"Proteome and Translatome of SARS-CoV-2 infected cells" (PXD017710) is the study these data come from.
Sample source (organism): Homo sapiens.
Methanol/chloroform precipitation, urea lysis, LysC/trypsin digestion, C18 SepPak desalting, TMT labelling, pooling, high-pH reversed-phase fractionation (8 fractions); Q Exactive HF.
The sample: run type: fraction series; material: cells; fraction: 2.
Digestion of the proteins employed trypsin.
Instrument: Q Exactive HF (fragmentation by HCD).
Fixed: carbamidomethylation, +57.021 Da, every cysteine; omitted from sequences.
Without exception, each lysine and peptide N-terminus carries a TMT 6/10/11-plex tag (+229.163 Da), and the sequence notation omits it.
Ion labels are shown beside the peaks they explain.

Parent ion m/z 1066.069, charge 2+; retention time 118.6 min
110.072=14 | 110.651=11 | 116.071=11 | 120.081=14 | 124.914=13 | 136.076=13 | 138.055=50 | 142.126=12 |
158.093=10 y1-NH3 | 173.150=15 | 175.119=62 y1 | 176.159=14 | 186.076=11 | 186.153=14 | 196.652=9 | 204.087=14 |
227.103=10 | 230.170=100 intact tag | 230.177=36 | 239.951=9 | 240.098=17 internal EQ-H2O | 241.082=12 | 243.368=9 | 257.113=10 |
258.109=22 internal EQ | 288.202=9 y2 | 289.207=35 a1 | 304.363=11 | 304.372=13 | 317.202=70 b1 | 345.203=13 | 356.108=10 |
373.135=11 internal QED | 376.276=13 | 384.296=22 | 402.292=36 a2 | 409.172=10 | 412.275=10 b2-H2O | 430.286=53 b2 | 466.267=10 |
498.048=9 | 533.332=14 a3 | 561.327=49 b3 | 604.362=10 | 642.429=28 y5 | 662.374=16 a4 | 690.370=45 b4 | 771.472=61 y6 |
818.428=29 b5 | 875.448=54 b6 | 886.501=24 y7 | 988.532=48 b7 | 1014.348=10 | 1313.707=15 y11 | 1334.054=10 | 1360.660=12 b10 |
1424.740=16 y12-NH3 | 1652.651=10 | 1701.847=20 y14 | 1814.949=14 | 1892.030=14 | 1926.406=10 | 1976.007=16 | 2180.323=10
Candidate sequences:
* SLMEQGIQEDEQLLLR - 0.99
Modifications: only the fixed ones | Chemical formula: C88[13C]4H156N23[15N]O31S | Theoretical neutral mass: 2130.1194 Da | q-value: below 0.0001 | From protein: Fermitin family homolog 1 (FERMT1, Q9BQL6) | Measured neutral mass: 2130.123 Da